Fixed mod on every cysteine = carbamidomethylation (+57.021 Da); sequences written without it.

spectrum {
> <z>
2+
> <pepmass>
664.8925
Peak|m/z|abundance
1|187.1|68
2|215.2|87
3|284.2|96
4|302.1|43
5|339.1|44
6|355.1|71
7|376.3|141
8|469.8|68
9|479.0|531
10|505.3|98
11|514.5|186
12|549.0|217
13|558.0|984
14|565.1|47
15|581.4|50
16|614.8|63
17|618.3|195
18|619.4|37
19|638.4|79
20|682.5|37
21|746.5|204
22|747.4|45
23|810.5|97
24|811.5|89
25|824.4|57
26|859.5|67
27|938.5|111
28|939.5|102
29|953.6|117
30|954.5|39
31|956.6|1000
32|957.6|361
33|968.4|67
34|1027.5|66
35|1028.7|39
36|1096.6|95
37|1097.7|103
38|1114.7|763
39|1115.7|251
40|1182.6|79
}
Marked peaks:
a2	187.1
b2	215.2
b3-18	284.2
b3	302.1
b4-18	355.1
y3	376.3
y8-18^2+	469.8
y8^2+	479.0
y4	505.3
y9^2+	514.5
y10-18^2+	549.0
y10^2+	558.0
y5	618.3
y5 isotope	619.4
y6	746.5
y6 isotope	747.4
b8	824.4
y7	859.5
y8-18	938.5
b9	953.6
b9 isotope	954.5
y8	956.6
y8 isotope	957.6
y9	1027.5
y9 isotope	1028.7
y10-18	1096.6
y10-17	1097.7
y10	1114.7
y10 isotope	1115.7
b11	1182.6
Rank 1: TISAPLKLETQK
ID confidence: very strong
Runners-up: none
Error: -0.5 ppm
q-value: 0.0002
Species: Bacillus subtilis
Neutral mass: 1327.770 Da
Stretches of unproven order: T1-I2, T10-Q11

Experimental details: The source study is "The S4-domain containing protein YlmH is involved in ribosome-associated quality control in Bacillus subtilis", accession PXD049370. Species of origin: Bacillus subtilis subsp. subtilis str. 168. The sample: strain: 168; material: cells; medium: LB; extract: anti-FLAG affinity pull-down, in-gel tryptic digest. Digestion: trypsin. Spectra were acquired on Q Exactive Plus. Fragment m/z values are accurate only to about 0.5.